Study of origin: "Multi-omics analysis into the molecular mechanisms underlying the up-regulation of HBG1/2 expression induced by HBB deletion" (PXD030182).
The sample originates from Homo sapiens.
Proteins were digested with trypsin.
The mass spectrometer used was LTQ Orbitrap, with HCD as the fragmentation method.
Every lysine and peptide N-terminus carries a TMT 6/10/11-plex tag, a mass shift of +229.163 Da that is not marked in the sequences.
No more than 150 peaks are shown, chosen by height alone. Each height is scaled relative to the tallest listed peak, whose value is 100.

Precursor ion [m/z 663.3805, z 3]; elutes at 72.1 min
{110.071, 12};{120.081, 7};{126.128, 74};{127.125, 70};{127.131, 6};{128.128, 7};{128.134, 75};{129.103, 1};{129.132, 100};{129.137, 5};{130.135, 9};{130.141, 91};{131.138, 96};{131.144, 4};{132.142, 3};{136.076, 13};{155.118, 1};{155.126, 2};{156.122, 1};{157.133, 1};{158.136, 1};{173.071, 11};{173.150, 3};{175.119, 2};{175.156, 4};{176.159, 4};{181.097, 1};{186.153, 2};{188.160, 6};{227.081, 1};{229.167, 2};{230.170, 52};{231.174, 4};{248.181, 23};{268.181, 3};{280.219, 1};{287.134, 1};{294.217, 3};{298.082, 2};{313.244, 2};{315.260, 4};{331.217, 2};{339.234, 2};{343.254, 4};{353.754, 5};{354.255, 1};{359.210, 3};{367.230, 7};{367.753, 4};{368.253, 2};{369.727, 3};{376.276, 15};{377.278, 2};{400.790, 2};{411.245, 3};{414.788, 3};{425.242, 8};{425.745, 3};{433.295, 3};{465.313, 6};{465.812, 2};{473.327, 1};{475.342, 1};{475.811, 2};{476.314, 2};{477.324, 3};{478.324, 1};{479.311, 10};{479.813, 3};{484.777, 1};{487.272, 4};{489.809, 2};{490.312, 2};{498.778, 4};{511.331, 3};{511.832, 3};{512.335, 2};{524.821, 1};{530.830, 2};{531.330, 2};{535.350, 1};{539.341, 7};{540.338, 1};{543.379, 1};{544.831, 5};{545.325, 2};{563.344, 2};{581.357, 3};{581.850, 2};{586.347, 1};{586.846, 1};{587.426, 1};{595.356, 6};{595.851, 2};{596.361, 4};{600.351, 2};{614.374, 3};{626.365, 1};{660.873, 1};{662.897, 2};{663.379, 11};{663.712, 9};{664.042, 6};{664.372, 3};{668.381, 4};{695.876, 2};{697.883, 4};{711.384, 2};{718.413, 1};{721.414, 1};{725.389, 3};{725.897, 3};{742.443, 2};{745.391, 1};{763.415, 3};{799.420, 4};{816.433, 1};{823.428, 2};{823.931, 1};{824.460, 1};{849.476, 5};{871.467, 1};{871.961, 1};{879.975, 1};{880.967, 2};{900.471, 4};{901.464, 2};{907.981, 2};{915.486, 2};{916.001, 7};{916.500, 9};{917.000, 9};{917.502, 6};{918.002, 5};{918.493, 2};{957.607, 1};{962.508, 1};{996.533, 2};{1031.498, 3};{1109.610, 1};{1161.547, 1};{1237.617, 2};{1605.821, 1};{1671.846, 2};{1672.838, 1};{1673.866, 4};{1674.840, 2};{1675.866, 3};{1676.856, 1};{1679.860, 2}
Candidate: IKQEMTMEYK (confidence 0.99)
Molecular formula: C80[13C]12H153N16[15N]3O24S2 | Calculated monoisotopic mass: 1987.1091 Da | Error: +5.3 ppm | Matched intensity: 70% | Bonds covered: 8 of 9 | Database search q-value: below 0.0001 | Protein: Centrosomal protein of 63 kDa (CEP63, Q96MT8) | Species: Homo sapiens | Order not shown by the fragments: K2-Q3
Interpreted peaks:
ion	m/z
reporter	126.13
reporter	127.13
reporter	127.13
reporter	128.13
reporter	128.13
reporter	129.13
reporter	129.14
reporter	130.14
reporter	130.14
reporter	131.14
reporter	131.14
reporter isotope	132.14
imm. Y	136.08
tag ion	230.17
tag ion isotope	231.17
a1	315.26
b1	343.25
y1	376.28
y1 isotope	377.28
b3++	414.79
b4++	479.31
b4++ isotope	479.81
y2	539.34
b5++	544.83
b6-H2O++	586.35
b6-NH3++	586.85
b6++	595.36
b7++	660.87
precursor+++	663.38
precursor+++ isotope	663.71
precursor+++ 2nd isotope	664.04
precursor+++ 3rd isotope	664.37
y3	668.38
b8++	725.39
b8++ isotope	725.90
y4	799.42
y9++	823.43
y9++ isotope	823.93
y5	900.47
b4	957.61
y6	1031.50